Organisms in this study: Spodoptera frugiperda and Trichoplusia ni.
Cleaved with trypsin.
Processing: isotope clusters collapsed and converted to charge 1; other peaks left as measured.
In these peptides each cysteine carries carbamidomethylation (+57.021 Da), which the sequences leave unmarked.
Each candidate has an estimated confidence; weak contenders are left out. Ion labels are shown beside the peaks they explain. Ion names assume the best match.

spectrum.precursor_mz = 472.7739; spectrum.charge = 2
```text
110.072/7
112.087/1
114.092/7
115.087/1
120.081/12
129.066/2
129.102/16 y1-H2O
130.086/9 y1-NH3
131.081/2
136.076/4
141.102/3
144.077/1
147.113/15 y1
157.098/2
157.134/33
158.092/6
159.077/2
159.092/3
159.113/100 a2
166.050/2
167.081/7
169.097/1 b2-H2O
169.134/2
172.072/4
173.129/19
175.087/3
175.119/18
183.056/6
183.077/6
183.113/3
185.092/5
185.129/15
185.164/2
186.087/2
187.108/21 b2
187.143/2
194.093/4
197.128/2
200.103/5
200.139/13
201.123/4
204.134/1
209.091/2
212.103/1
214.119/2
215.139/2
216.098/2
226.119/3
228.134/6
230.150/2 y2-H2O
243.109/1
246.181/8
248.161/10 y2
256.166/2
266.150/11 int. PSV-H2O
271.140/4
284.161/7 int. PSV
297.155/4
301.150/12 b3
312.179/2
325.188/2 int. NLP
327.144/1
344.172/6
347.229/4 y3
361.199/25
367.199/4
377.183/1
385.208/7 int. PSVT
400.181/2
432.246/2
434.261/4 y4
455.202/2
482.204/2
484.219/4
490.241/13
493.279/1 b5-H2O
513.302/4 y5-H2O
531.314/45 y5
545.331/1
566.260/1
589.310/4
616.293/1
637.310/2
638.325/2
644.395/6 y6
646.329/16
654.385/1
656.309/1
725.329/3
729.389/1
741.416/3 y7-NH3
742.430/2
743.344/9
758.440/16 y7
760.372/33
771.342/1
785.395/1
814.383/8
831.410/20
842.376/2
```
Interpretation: SVNLPSVTK 0.99
Modifications: none; Chemical formula: C41H73N11O14; Theoretical neutral mass: 943.5338 Da; Bonds covered: 7 of 8; Precursor neutral mass: 943.533 Da; Residues the ladder does not order: S1-V2